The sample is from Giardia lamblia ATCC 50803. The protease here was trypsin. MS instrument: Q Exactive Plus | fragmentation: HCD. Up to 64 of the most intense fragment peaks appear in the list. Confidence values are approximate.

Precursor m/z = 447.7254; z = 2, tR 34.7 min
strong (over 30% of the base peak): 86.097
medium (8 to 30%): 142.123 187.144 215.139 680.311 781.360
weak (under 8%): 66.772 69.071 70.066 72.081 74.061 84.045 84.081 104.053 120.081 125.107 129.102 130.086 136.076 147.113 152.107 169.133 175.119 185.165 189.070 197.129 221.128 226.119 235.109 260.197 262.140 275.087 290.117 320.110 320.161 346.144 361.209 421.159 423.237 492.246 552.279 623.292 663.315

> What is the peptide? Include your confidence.
ITGMMVDK (confidence 0.99)

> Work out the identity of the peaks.
72.081,imm. V
74.061,imm. T
84.081,imm. K-NH3
86.097,imm. L/I
104.053,imm. M
129.102,y1-H2O
130.086,y1-NH3
147.113,y1
187.144,a2
189.070,internal GM
197.129,b2-H2O
215.139,b2
262.140,y2
290.117,internal TGM
320.110,internal GMM
346.144,internal MVD
361.209,y3
421.159,internal TGMM
492.246,y4
623.292,y5
680.311,y6
781.360,y7

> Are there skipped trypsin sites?
It has none.

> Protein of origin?
Giardin subunit alpha-1 (P17063, Giardia intestinalis), residues 251 to 258; number of other genes with the same peptide: 24.

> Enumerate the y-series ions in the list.
y1, y2, y3, y4, y5, y6 and y7.